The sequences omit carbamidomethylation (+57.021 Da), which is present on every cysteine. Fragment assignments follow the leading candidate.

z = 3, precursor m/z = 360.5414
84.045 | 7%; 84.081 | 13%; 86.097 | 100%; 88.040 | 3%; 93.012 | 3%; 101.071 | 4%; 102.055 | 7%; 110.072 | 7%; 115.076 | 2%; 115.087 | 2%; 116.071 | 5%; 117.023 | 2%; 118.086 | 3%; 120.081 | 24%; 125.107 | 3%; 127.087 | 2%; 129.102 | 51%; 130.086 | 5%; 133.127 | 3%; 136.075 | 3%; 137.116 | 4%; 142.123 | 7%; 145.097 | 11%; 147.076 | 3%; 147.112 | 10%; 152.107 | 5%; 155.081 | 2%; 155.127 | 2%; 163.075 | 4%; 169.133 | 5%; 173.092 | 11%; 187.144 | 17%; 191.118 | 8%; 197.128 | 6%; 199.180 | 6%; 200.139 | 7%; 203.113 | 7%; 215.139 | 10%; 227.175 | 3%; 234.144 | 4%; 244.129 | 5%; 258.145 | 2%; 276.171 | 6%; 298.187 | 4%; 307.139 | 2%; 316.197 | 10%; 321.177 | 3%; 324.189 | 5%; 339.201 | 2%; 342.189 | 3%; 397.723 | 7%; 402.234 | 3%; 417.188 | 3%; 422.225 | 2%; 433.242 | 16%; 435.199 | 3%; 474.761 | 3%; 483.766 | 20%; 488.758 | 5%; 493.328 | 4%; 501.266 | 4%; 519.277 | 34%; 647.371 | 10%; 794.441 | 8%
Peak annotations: K-17 immonium 84.08, L/I immonium 86.10, F immonium 120.08, y1-18 129.10, y1-17 130.09, TA-28 internal 145.10, y1 147.11, TA-18 internal 155.08, TA internal 173.09, a2 187.14, b2-18 197.13, b2 215.14, y2 234.14, FK internal 276.17, y3 321.18, y6(2+) 324.19, y7(2+) 397.72, y4 422.23, b4 433.24, y9-18(2+) 474.76, y9(2+) 483.77, y5-18 501.27, y5 519.28, y6 647.37, y7 794.44
Candidate: LTAFKPTSSK, very strong
Elemental formula: C49H82N12O15
Monoisotopic mass: 1078.6023 Da
Protein: Eukaryotic translation initiation factor 2-alpha kinase 3 (EIF2AK3, Q9NZJ5)
Protein positions: 837-846
Organism: Homo sapiens
Neutral mass: 1078.602 Da
Residues the ladder does not order: none

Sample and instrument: Organism of origin: Homo sapiens. Recorded for this sample: strain: A549; material: cells; treatment: TNF-alpha; extract: FLAG-TNF receptor complex pull-down, in-gel digestion; method: SILAC labelling; fraction: 2. Proteins were proteolysed with trypsin. Fragmentation was done with HCD.